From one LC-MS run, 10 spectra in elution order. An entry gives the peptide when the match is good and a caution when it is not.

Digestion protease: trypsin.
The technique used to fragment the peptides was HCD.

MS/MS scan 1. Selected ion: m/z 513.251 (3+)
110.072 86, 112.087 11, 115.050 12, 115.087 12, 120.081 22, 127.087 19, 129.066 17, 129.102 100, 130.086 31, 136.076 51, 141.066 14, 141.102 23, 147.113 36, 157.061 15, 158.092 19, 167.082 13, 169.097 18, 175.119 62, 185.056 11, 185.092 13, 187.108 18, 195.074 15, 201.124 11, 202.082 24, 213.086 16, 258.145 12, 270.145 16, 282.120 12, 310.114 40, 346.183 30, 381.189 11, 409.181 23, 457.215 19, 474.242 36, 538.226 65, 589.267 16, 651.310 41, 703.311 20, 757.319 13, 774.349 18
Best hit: N[Deamidated]GHVEIIANDQGNR (95%)
Identified fragments: {"110.07": "H immonium", "112.09": "R-NH3 immonium", "158.09": "y1-NH3", "175.12": "y1", "282.12": "a3", "310.11": "b3", "346.18": "y3", "381.19": "a4", "409.18": "b4", "457.22": "y4-NH3", "474.24": "y4", "538.23": "b5", "589.27": "y5", "651.31": "b6", "703.31": "y6", "757.32": "y7-NH3", "774.35": "y7"}

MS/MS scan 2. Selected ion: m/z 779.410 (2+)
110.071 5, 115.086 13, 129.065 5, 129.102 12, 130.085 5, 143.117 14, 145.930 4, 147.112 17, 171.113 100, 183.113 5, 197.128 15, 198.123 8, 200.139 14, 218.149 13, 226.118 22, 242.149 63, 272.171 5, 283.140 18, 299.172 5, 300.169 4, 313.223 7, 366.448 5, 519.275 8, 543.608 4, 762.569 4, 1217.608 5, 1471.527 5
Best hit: IGAVPQGLSTDSDVAK (90%)
Identified fragments: {"129.07": "internal GA", "129.10": "y1-H2O", "130.09": "y1-NH3", "143.12": "a2", "147.11": "y1", "171.11": "b2", "197.13": "internal VP", "198.12": "internal PQ-CO", "200.14": "y2-H2O", "218.15": "y2", "226.12": "internal PQ", "242.15": "b3", "283.14": "internal PQG", "299.17": "internal QGL", "519.28": "y5", "1217.61": "y12"}

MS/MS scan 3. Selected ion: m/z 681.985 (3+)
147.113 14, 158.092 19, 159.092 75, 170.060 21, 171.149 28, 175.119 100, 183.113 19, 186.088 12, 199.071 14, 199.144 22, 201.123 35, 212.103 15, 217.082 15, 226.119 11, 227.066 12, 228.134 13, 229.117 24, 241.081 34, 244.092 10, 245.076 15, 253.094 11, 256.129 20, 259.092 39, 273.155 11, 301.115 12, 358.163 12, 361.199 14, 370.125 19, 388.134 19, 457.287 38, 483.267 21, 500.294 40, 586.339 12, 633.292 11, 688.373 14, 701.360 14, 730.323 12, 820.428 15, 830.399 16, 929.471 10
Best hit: no reliable match

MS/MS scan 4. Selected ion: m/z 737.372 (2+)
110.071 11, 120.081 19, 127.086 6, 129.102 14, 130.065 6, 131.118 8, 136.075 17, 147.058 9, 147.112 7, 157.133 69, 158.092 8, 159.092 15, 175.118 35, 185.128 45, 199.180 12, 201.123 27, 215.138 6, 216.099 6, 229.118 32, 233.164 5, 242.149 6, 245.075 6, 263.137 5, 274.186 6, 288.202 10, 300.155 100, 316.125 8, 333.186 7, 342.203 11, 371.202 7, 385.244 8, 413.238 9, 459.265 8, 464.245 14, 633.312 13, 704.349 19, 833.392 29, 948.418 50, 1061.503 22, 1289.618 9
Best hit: AIDLIDEAC[Propionamide]ANVR (75%); something else (25%)
Identified fragments: {"157.13": "a2", "158.09": "y1-NH3", "175.12": "y1", "185.13": "b2", "201.12": "internal ID-CO", "229.12": "internal ID", "245.08": "internal DE", "274.19": "y2", "300.16": "b3", "342.20": "internal IDL", "371.20": "y3-NH3", "385.24": "a4", "413.24": "b4", "459.27": "y4", "633.31": "y5", "704.35": "y6", "833.39": "y7", "948.42": "y8", "1061.50": "y9", "1289.62": "y11"}

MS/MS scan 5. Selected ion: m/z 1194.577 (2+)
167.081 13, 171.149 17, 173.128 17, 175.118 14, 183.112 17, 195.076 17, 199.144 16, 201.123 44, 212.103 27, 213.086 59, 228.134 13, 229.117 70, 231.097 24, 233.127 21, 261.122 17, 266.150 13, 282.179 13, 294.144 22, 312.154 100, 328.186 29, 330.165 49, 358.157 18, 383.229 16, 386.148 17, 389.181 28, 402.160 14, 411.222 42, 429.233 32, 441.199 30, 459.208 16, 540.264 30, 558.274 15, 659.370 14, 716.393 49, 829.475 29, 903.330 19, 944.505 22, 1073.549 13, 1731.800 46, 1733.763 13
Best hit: ETVVEVPNC[Propionamide]SWEDIGGLENVK (70%); something else (30%)
Identified fragments: {"171.15": "internal VV-CO", "173.13": "internal TV-CO", "183.11": "internal TV-H2O", "199.14": "internal VV", "201.12": "internal TV", "212.10": "internal PN", "213.09": "b2-H2O", "228.13": "internal IGG", "229.12": "internal VE", "231.10": "b2", "312.15": "b3-H2O", "328.19": "internal VVE", "330.17": "b3", "358.16": "internal EDI", "386.15": "internal PNC[Propionamide]", "411.22": "b4-H2O", "429.23": "b4", "540.26": "b5-H2O", "558.27": "b5", "659.37": "y6", "716.39": "y7", "829.48": "y8", "944.51": "y9", "1073.55": "y10", "1731.80": "y15"}

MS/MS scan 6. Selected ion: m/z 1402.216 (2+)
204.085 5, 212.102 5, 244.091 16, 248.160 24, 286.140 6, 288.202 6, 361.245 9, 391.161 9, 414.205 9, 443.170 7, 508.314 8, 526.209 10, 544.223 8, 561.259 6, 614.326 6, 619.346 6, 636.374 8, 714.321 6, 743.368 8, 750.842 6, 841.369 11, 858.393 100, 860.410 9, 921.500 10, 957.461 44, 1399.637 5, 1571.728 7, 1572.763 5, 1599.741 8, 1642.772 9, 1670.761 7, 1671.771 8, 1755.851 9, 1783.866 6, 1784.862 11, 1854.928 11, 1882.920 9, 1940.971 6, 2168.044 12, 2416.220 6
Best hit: RQETVEDVPC[Propionamide]GNTVALVGLDQFITK (70%); something else (30%)
Identified fragments: {"244.09": "internal DQ", "248.16": "y2", "286.14": "internal GLD", "361.25": "y3", "391.16": "internal DQF", "414.21": "b3", "443.17": "internal PC[Propionamide]GN", "508.31": "y4", "614.33": "b5", "619.35": "y5-NH3", "636.37": "y5", "743.37": "b6", "750.84": "b13++", "841.37": "b7-NH3", "858.39": "b7", "921.50": "y8", "957.46": "b8", "1399.64": "b12", "1599.74": "b14", "1642.77": "a15", "1670.76": "b15", "1671.77": "b15 M+1", "1783.87": "b16", "1784.86": "b16 M+1", "1854.93": "a17", "1882.92": "b17", "2168.04": "b20"}

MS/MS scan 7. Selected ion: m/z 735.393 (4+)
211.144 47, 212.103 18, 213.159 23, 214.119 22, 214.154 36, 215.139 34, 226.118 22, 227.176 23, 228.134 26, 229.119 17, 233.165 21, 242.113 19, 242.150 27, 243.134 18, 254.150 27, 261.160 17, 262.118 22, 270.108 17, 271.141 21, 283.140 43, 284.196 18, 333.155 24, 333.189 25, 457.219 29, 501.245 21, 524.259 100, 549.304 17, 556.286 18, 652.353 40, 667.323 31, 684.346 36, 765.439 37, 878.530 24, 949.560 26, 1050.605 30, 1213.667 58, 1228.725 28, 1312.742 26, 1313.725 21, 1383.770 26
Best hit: WGVNVQPLSGSPANFAVYTAILKPHDR with an M+1 precursor (90%)
Identified fragments: {"211.14": "internal PL", "214.12": "internal VN", "226.12": "internal QP", "227.18": "internal IL", "228.13": "internal VQ", "242.11": "internal GSP", "262.12": "internal NF", "271.14": "internal GVN", "283.14": "internal PAN", "333.16": "internal ANF", "457.22": "b4", "501.25": "internal PANFA", "524.26": "y4", "556.29": "b5", "652.35": "y5", "667.32": "b6-NH3", "684.35": "b6", "765.44": "y6", "878.53": "y7", "949.56": "y8", "1050.61": "y9", "1213.67": "y10", "1312.74": "y11", "1383.77": "y12"}

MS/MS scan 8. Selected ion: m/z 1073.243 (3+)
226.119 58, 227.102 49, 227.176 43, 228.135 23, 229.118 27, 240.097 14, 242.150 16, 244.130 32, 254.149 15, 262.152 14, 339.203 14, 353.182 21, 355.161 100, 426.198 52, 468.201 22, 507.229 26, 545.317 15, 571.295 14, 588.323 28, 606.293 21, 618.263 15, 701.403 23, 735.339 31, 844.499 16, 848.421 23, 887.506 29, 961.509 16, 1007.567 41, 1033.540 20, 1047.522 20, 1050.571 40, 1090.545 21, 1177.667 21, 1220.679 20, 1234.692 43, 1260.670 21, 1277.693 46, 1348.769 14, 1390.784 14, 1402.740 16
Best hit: LLEPVYM[Oxidation]VEIQAPEQALGGIYSVLNQK[Carbamyl]R (40%); something else (60%)
Identified fragments: {"227.18": "b2", "228.14": "internal LGG", "242.15": "internal ALG", "355.16": "internal PEQ", "426.20": "internal QAPE", "507.23": "internal PVYM[Oxidation]", "571.30": "y4-NH3", "588.32": "y4", "606.29": "internal PVYM[Oxidation]V", "701.40": "y5", "735.34": "internal PVYM[Oxidation]VE", "887.51": "y7", "961.51": "b8", "1033.54": "y8-NH3", "1050.57": "y8", "1090.55": "b9", "1220.68": "y10", "1260.67": "y11-NH3", "1277.69": "y11", "1390.78": "y12", "1402.74": "b12"}

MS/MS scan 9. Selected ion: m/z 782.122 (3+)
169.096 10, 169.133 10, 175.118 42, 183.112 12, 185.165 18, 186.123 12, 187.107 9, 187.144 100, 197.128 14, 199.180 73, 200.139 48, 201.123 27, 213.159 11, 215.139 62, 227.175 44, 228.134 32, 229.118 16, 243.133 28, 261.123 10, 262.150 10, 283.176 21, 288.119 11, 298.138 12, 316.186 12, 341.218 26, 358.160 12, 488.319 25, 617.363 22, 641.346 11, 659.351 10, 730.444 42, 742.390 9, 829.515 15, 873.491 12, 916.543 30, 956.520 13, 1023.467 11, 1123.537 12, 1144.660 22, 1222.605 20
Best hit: TITPK[Carbamidomethyl]FQTLIDLSVIEILSR (70%); something else (30%)
Identified fragments: {"169.10": "internal SV-H2O", "175.12": "y1", "183.11": "internal LS-H2O", "185.17": "internal VI-CO", "187.11": "internal SV", "187.14": "a2", "197.13": "b2-H2O", "199.18": "internal LI-CO", "201.12": "internal LS", "213.16": "internal VI", "215.14": "b2", "227.18": "internal LI", "229.12": "internal ID", "243.13": "internal IE", "262.15": "y2", "283.18": "internal PK[Carbamidomethyl]", "316.19": "b3", "488.32": "y4", "617.36": "y5", "659.35": "internal PK[Carbamidomethyl]FQT", "730.44": "y6", "829.52": "y7", "916.54": "y8", "956.52": "b8-H2O", "1144.66": "y10"}

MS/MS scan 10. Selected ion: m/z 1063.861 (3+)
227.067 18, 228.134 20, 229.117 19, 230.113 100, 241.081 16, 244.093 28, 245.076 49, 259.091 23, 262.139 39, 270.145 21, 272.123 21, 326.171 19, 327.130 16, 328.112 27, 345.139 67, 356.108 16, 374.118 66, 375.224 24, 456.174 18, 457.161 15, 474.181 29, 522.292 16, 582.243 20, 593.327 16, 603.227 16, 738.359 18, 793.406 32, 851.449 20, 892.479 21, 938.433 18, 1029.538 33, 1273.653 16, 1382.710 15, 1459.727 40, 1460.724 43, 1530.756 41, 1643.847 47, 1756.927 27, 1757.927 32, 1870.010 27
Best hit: TQDEEVGDGTTSVIILAGEMLHVAEAFIDK with an M+1 precursor (99%)
Identified fragments: {"227.07": "internal DE-H2O", "229.12": "internal EV", "230.11": "b2", "241.08": "internal EE-H2O", "244.09": "internal QD", "245.08": "internal DE", "259.09": "internal EE", "262.14": "y2", "272.12": "internal VGD", "327.13": "b3-H2O", "328.11": "b3-NH3", "345.14": "b3", "356.11": "internal DEE-H2O", "374.12": "internal DEE", "375.22": "y3", "456.17": "b4-H2O", "457.16": "b4-NH3", "474.18": "b4", "522.29": "y4", "593.33": "y5", "603.23": "b5", "793.41": "y7", "892.48": "y8", "1029.54": "y9", "1273.65": "y11", "1459.73": "y13", "1460.72": "y13 M+1", "1530.76": "y14", "1643.85": "y15", "1756.93": "y16", "1757.93": "y16 M+1", "1870.01": "y17"}